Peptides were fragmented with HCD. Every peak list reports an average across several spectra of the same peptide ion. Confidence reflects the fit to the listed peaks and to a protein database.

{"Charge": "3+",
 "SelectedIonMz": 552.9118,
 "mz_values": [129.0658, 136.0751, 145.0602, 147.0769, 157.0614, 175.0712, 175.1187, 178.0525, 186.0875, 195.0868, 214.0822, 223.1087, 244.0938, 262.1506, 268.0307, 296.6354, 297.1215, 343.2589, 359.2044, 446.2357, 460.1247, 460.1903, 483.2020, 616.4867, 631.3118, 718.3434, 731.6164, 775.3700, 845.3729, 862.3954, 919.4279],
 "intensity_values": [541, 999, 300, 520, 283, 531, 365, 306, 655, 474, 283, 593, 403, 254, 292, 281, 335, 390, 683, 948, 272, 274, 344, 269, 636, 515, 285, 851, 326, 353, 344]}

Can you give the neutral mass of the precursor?
1655.714 Da, where the mass equals 3 times (m/z − 1.00728).

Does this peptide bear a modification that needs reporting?
No.

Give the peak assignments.
136.0751 [immonium Y], 145.0602 [int GS], 147.0769 [a2+], 157.0614 [b2-H2O+], 175.0712 [b2+], 175.1187 [y1+], 186.0875 [int GQ], 244.0938 [b3-H2O+], 262.1506 [y2+], 359.2044 [y3+], 446.2357 [y4+], 631.3118 [y6+], 718.3434 [y7+], 775.3700 [y8+], 845.3729 [y9-NH3+], 862.3954 [y9+], 919.4279 [y10+]

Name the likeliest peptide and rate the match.
SSSYGQQGSGSGQSPSR
Estimated probability: 99%
Next best: nothing close